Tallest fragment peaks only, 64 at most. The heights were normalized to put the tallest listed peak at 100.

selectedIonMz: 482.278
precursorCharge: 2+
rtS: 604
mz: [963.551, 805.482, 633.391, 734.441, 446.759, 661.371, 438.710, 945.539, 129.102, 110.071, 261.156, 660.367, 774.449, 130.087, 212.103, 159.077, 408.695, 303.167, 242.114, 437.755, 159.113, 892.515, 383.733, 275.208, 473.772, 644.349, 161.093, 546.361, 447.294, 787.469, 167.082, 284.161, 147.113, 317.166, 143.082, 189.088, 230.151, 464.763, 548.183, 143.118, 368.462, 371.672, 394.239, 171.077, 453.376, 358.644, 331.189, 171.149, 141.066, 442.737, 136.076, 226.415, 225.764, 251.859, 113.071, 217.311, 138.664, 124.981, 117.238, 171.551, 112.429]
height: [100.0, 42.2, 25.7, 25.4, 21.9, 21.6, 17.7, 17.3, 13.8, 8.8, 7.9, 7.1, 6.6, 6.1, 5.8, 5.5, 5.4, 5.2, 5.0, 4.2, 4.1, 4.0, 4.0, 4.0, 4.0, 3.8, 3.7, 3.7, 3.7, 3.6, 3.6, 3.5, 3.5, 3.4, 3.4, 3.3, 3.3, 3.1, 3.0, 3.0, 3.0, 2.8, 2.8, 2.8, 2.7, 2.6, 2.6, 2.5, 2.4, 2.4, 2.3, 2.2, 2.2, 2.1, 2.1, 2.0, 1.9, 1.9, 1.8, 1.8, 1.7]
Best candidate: ASATSVATKK, very high, 99%
Modifications: none; Molecular formula: C40H74N12O15; Calculated mass: 962.5397 Da; Intensity explained: 59%; Cleavages seen: 8 of 9; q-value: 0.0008; Protein match: Ornithine aminotransferase, mitochondrial (OAT, P04181); Residues: 23-32; Protein's organism: Homo sapiens
Peaks accounted for: 129.10 y1-H2O; 130.09 y1-NH3; 141.07 b2-H2O; 147.11 y1; 159.08 b2; 212.10 b3-H2O; 275.21 y2; 394.24 y8-H2O²⁺; 437.76 y9-H2O²⁺; 446.76 y9²⁺; 447.29 y4; 546.36 y5; 633.39 y6; 734.44 y7; 787.47 y8-H2O; 805.48 y8; 892.52 y9; 963.55 p

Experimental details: Sample source (organism): Homo sapiens. Conditions of this sample: material: primary tumor tissue (colon); clinical group: colorectal adenocarcinoma; extract: HLA class I peptides (W6/32 immunoprecipitation). Proteolytic digestion was not part of the sample preparation. Spectrometer: Orbitrap Ascend.